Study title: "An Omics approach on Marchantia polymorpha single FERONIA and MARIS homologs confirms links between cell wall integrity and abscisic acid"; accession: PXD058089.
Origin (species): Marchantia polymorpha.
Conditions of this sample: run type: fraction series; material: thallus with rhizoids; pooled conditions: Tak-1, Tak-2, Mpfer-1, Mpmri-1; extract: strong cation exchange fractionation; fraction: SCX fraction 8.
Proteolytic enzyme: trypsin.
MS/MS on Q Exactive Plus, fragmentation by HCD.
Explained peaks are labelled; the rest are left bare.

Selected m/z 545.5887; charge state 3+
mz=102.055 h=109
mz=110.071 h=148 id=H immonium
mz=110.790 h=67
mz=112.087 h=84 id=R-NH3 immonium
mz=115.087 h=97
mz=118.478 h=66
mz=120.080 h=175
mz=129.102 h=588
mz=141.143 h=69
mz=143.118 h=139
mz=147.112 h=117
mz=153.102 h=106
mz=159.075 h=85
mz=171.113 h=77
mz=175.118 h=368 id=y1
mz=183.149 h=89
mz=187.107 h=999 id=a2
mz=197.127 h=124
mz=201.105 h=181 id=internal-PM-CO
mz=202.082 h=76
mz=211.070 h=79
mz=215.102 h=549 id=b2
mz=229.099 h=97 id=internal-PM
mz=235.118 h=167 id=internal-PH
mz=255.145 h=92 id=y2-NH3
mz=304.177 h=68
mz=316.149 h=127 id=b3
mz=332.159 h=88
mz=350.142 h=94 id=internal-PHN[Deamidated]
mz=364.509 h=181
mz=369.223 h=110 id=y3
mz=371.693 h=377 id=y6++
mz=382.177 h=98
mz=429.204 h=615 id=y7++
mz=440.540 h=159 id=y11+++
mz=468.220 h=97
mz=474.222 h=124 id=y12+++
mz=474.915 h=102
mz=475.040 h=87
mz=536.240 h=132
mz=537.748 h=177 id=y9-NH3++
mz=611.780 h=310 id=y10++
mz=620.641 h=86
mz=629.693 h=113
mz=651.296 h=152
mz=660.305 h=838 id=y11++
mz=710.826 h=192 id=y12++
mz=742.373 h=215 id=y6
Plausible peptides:
  DVTPMPHN[Deamidated]GC[Carbamidomethyl]RPPR: 99%
Modified residues: deamidation on N8 and carbamidomethylation on C10
Monoisotopic mass: 1633.7453 Da
Explained intensity: 65%
Bonds covered: 7 of 13
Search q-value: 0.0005
Protein match: Small ribosomal subunit protein uS11c (rps11, P06364)
Location: 113-126
Measured neutral mass: 1633.744 Da
Residues whose order the peaks leave open: D1-V2, M5-H7, G9-R11